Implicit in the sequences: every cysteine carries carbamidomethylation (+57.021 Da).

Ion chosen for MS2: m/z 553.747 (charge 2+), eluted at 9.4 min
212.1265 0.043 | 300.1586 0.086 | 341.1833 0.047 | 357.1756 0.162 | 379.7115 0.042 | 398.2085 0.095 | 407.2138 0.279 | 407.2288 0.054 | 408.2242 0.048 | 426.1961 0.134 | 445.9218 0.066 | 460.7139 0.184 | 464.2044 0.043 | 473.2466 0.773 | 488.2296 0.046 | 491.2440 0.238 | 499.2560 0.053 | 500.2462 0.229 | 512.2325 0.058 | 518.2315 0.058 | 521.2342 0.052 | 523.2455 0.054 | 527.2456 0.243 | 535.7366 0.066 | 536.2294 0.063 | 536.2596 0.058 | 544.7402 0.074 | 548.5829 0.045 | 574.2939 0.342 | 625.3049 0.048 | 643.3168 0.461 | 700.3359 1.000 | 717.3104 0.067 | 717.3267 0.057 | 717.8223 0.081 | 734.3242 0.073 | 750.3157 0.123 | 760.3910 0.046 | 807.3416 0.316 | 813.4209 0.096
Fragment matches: none
Best candidate: not identified
Neutral mass: 1105.479 Da

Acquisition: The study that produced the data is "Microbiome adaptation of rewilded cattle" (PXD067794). Source organism: Bos taurus. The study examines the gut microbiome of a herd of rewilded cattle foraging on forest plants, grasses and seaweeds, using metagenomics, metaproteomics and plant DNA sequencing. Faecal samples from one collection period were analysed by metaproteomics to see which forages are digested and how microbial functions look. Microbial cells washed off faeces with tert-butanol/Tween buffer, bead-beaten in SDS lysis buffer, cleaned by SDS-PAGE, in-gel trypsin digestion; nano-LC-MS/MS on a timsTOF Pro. The sample: material: feces; setting: rewilded free-ranging herd, forest and coastal foraging; extract: microbial cell protein, in-gel tryptic digest. Proteins were cut into peptides with trypsin. Tandem mass spectra were obtained on timsTOF Pro.